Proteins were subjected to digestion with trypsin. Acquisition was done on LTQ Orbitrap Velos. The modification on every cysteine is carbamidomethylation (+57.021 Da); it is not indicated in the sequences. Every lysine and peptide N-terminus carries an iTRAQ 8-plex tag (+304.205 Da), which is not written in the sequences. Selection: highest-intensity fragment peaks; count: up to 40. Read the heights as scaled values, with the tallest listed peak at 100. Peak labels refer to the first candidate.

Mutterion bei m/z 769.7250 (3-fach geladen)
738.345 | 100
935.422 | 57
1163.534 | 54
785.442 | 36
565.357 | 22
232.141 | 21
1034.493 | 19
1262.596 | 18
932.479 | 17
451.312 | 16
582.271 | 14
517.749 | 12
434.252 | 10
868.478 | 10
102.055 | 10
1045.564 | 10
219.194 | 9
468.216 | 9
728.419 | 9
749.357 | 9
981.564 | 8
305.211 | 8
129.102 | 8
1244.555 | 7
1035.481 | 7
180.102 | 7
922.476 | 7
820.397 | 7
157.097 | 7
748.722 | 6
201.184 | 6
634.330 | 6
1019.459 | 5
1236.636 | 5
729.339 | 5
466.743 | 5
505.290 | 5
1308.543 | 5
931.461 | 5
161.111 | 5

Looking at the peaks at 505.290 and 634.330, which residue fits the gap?
The spacing comes out at 129.040. That corresponds to glutamate (E), residue mass 129.043.

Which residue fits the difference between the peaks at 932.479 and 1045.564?
A difference of 113.085 is observed; it matches leucine or isoleucine (L/I), residue mass 113.084.

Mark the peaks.
451.312 (y(1) +K) | 565.357 (y(2) +N) | 728.419 (y(3) +Y) | 785.442 (y(4) +G) | 932.479 (y(5) +M(ox)) | 466.743 (y(5)++) | 1045.564 (y(6) +L) | 434.252 (b(1) +E) | 505.290 (b(2) +A) | 634.330 (b(3) +E) | 749.357 (b(4) +D) | 820.397 (b(5) +A) | 935.422 (b(6) +N(deam)) | 1034.493 (b(7) +V) | 1163.534 (b(8) +E) | 1262.596 (b(9) +V) | 868.478 (y(5)-CH4SO) | 981.564 (y(6)-CH4SO) | 102.055 (immonium E) | 305.211 (whole tag)

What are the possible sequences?
EAEDAN(deam)VEVLM(ox)GYNK (confidence 0.99)

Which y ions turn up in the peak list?
y1, y2, y3, y4, y5 and y6.

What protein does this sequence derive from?
Gfo/Idh/MocA-like oxidoreductase N-terminal domain-containing protein (PHATRDRAFT_49287, B7GA38), residues 938 to 952.

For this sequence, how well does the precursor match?
From the calculated m/z, 769.7260, an error of -1.3 ppm follows.